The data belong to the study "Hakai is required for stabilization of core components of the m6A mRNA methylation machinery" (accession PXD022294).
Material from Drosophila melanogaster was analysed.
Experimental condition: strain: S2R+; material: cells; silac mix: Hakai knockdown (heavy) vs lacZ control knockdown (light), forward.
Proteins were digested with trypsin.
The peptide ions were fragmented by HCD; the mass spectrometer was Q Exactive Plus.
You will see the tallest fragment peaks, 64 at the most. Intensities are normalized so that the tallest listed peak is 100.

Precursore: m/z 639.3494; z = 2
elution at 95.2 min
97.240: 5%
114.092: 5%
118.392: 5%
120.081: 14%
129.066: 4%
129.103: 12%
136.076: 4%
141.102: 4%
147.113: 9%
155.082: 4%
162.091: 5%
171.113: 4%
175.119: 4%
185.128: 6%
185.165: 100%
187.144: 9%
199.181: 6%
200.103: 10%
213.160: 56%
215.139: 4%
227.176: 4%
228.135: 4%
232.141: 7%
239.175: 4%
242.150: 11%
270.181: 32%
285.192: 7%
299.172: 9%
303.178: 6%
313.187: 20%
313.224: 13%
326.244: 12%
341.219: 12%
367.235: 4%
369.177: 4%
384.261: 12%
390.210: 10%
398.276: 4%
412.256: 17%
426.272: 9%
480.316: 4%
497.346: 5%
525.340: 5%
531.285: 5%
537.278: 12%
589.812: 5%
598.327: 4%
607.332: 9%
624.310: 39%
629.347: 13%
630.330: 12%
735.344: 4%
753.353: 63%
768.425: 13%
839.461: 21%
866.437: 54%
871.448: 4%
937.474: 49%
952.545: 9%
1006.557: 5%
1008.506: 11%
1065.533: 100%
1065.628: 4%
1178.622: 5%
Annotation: 175.119 is y1 +R, 232.141 is y2 +G, 303.178 is y3 +A, 390.210 is y4 +S, 537.278 is y5 +F, 624.310 is y6 +S, 753.353 is y7 +E, 866.437 is y8 +L, 937.474 is y9 +A, 1008.506 is y10 +A, 1065.533 is y11 +G, 1178.622 is y12 +L, 589.812 is y12(2+), 213.160 is b2 +VL, 270.181 is b3 +G, 341.219 is b4 +A, 412.256 is b5 +A, 525.340 is b6 +L, 735.344 is y7-18, 185.165 is a2, 313.224 is a4, 384.261 is a5, 497.346 is a6, 129.066 is int. GA, 171.113 is int. LG, 185.128 is int. AL, 200.103 is int. GAA, 242.150 is int. LGA, 313.187 is int. LGAA, 120.081 is imm F
Rank 1: VLGAALESFSAGR
Certainty: 0.99
Elemental formula: C56H92N16O18
Calculated mass: 1276.6776 Da
Share of listed intensity explained: 75%
Bonds covered: 12 of 12
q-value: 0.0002
Neutral mass: 1276.684 Da